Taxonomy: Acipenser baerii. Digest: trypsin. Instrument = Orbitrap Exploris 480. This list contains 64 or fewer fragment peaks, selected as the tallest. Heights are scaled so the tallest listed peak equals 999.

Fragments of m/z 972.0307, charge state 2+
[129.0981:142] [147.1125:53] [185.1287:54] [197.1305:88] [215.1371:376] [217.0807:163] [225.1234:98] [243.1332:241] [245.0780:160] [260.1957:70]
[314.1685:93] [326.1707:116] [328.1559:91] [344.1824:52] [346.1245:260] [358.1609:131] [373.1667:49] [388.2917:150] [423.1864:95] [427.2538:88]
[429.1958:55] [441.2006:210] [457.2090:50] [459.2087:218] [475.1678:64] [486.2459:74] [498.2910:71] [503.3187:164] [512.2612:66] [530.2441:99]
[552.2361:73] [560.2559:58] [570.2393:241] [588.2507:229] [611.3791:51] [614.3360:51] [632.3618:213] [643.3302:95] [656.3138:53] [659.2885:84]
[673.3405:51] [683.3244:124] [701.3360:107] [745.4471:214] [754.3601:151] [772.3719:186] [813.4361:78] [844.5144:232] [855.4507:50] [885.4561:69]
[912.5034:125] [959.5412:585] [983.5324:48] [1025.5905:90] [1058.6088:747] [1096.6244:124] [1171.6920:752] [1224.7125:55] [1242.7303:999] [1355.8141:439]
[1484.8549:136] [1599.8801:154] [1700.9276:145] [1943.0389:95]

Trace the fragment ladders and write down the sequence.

For precursor m/z 972.0307 and charge 2+: neutral mass 1942.047 Da.

y fragments, read from the C-terminus, starting with one water and one proton (19.018):
y1 147.1125: +128.0947 = K
y2 260.1957: +113.0832 = L/I
y3 388.2917: +128.0960 = K
y4 503.3187: +115.0270 = D
y5 632.3618: +129.0431 = E
y6 745.4471: +113.0853 = L/I
y7 844.5144: +99.0673 = V
y8 959.5412: +115.0268 = D
y9 1058.6088: +99.0676 = V
y10 1171.6920: +113.0832 = L/I
y11 1242.7303: +71.0383 = A
y12 1355.8141: +113.0838 = L/I
y13 1484.8549: +129.0408 = E
y14 1599.8801: +115.0252 = D
y15 1700.9276: +101.0475 = T
Intact peptide (MH+) less the final y ion: 242.13 = maybe E + L/I, or K + N; order not shown

b-ion series, N-terminus onward, starting at 1.007 (a proton):
b2 243.1332: +242.1259 = maybe E + L/I, or K + N; order not shown
b3 344.1824: +101.0492 = T
b4 459.2087: +115.0263 = D
b5 588.2507: +129.0420 = E
b6 701.3360: +113.0853 = L/I
b7 772.3719: +71.0359 = A
b8 885.4561: +113.0842 = L/I

That gives {242.1259}TDELALVDVLEDKLK; these steps do not settle the rest. Read L as L or I.

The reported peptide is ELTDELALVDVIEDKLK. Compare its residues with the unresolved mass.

Gap 242.1259 -> EL (242.127)
Whole peptide: calculated 1942.051 Da, measured 1942.047.

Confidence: 0.99
Peak identities: 147.1125 y1 | 260.1957 y2 | 388.2917 y3 | 503.3187 y4 | 632.3618 y5 | 745.4471 y6 | 844.5144 y7 | 959.5412 y8 | 1058.6088 y9 | 1171.6920 y10 | 1242.7303 y11 | 1355.8141 y12 | 1484.8549 y13 | 1599.8801 y14 | 1700.9276 y15 | 243.1332 b2 | 344.1824 b3 | 459.2087 b4 | 588.2507 b5 | 701.3360 b6 | 772.3719 b7 | 885.4561 b8 | 1224.7125 y11-H2O | 225.1234 b2-H2O | 326.1707 b3-H2O | 441.2006 b4-H2O | 570.2393 b5-H2O | 683.3244 b6-H2O | 754.3601 b7-H2O | 215.1371 a2 | 560.2559 a5 | 673.3405 a6 | 185.1287 internal LA | 217.0807 internal TD | 245.0780 internal DE | 314.1685 internal ELA | 346.1245 internal TDE | 358.1609 internal DEL | 427.2538 internal ELAL | 429.1958 internal DELA